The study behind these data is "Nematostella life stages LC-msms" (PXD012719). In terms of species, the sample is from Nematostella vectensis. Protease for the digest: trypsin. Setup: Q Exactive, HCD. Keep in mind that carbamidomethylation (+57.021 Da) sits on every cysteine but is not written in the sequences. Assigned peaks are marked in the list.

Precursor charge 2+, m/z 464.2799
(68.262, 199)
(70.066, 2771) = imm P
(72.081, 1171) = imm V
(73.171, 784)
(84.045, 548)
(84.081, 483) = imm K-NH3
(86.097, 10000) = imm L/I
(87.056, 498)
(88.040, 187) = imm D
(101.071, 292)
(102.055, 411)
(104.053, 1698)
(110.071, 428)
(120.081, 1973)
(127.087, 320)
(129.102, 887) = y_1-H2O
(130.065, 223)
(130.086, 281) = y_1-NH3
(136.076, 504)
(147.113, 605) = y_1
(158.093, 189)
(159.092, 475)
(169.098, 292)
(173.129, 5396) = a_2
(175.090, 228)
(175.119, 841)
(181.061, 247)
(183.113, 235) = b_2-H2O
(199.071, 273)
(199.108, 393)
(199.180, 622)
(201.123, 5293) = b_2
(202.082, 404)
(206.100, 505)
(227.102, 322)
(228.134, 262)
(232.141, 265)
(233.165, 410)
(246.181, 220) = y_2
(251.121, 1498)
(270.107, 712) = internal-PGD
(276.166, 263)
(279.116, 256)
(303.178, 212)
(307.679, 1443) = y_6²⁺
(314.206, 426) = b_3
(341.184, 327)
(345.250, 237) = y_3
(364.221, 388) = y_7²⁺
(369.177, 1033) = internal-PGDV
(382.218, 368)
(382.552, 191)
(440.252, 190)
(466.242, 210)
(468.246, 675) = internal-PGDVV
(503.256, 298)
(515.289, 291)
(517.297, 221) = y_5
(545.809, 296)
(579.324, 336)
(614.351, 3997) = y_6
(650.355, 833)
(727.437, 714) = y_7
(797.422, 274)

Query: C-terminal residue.
Lysine (K).

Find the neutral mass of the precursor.
926.545 Da, calculated as (m/z − 1.00728) × 2.

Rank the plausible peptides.
SLLPGDVVK, firm, 99%

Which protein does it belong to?
UBC core domain-containing protein (NEMVEDRAFT_v1g198482, A7RKM3), residues 72 to 80.

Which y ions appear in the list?
y1, y2, y3, y5, y6 and y7.

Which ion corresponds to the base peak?
Ion imm L/I is the peak at m/z 86.097: the immonium ion of leucine or isoleucine.